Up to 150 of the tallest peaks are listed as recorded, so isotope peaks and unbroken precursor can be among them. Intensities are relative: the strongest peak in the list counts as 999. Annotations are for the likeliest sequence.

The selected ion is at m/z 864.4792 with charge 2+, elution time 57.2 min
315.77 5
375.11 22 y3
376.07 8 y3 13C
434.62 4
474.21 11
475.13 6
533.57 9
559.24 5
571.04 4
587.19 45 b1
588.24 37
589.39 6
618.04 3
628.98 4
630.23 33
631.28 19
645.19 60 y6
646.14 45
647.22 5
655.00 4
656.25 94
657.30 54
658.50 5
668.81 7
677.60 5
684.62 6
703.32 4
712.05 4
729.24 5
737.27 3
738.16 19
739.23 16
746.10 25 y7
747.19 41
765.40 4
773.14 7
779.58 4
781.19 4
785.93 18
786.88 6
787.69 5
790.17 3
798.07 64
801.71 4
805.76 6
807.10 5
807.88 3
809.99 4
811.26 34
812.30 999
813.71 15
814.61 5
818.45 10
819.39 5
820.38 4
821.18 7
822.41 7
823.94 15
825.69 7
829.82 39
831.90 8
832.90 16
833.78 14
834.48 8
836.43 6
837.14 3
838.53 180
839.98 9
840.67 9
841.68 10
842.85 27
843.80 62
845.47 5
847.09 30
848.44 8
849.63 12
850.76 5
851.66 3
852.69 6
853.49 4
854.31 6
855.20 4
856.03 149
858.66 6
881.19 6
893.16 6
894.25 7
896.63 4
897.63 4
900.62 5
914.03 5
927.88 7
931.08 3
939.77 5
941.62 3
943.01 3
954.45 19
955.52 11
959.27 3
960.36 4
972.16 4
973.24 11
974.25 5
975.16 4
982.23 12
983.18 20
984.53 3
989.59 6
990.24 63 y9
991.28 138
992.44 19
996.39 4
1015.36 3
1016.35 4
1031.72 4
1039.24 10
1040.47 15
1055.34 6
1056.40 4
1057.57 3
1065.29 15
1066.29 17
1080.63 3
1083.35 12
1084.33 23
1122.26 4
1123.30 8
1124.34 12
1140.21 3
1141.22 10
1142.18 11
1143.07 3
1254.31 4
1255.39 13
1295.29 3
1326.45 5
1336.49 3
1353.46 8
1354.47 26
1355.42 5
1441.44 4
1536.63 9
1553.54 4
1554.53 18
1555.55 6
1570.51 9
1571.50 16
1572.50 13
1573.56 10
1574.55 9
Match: (+229.16)-K(+229.16)C(+47.98)PFTGNVSIR
Estimated probability: 0.40

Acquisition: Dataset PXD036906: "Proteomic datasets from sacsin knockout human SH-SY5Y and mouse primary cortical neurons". The material is from Mus musculus. enzyme=trypsin. Which fragmentation method? CID. Low-resolution MS/MS; allow 0.5 m/z on fragment masses.